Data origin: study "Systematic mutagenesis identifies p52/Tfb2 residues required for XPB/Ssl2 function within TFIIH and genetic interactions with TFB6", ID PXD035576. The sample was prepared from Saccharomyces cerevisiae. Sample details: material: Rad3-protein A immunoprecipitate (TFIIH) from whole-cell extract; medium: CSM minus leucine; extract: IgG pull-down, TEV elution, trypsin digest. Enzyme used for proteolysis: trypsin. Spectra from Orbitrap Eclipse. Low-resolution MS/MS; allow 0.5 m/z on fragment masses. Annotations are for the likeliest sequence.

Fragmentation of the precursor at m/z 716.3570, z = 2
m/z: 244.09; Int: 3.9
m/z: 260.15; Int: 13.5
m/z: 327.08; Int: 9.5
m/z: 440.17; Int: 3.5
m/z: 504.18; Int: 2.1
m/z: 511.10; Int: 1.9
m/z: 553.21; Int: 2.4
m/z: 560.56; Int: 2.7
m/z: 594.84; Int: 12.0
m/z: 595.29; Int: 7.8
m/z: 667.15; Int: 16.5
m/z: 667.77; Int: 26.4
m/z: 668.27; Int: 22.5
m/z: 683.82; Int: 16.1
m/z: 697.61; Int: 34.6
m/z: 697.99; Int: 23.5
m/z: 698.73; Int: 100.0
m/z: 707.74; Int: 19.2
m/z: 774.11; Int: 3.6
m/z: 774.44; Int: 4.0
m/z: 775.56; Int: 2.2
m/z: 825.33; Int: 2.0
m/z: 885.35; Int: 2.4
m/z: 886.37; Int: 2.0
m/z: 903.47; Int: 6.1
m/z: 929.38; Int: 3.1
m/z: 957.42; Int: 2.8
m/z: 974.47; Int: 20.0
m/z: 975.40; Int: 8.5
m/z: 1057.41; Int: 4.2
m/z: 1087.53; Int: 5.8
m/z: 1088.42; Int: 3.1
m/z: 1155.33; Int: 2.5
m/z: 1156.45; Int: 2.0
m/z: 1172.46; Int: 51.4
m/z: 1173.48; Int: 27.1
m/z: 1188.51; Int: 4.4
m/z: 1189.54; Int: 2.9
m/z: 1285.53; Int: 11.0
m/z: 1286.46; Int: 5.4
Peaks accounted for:
244.09  b2+
260.15  y2+
327.08  b3-H2O+
440.17  b4-H2O+
504.18  y4+
511.10  b5-H2O+
594.84  y10++
774.44  y6+
775.56  y6+ isotope
885.35  y7-H2O+
903.47  y7+
957.42  y8-NH3+
974.47  y8+
975.40  y8+ isotope
1057.41  b9+
1087.53  y9+
1088.42  y9+ isotope
1155.33  b10-NH3+
1156.45  b10-NH3+ isotope
1172.46  b10+
1173.48  b10+ isotope
1188.51  y10+
1189.54  y10+ isotope
1285.53  b11+
1286.46  b11+ isotope
Ranking:
1) NETIAENREDLK - 99%
Modified residues: none | Molecular formula: C58H98N18O24 | Calculated mass: 1430.7001 Da | Intensity explained: 43% | Bonds covered: 9 of 11 | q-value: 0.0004 | From protein: Putative ATP-dependent RNA helicase YLR419W (YLR419W, Q06698) | Protein's organism: Saccharomyces cerevisiae | Precursor neutral mass: 1430.699 Da | Order not fixed by the main ion series: N1-E2, N7-R8